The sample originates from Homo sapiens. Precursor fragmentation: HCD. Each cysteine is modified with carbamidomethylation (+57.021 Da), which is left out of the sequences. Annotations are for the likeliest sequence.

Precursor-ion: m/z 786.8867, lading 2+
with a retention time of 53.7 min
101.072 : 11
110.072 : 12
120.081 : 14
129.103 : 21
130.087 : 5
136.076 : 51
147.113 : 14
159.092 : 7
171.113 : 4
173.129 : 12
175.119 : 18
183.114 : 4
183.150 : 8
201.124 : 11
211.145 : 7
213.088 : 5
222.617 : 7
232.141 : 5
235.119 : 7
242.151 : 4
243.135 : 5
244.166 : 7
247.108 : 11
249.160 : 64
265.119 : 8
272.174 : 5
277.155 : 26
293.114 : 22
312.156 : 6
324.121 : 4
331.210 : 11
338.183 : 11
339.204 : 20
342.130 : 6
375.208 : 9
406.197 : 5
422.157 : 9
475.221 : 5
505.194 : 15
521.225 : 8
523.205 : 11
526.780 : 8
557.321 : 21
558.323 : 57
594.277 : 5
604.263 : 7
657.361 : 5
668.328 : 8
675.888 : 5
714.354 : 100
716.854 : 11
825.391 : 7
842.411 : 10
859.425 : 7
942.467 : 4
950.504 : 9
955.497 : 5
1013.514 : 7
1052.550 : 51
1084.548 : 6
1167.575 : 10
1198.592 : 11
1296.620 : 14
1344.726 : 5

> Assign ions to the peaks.
Q immonium (101.072), Y immonium (136.076), y1 (175.119), internal PL-28 (183.150), internal PL (211.145), internal DP (213.088), y2 (232.141), internal LQ (242.151), internal IE (243.135), a2 (249.160), b2 (277.155), internal EDP-18 (324.121), y3 (331.210), internal PLQ (339.204), internal EDP (342.130), b3 (406.197), b4 (521.225), y10^2 (526.780), y7 (714.354), y8-17 (825.391), y8 (842.411), b7 (859.425), y9 (955.497), y10 (1052.550), y11 (1167.575), y12 (1296.620)

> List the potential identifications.
YIEDPLQPGNDVGR, confident, 99%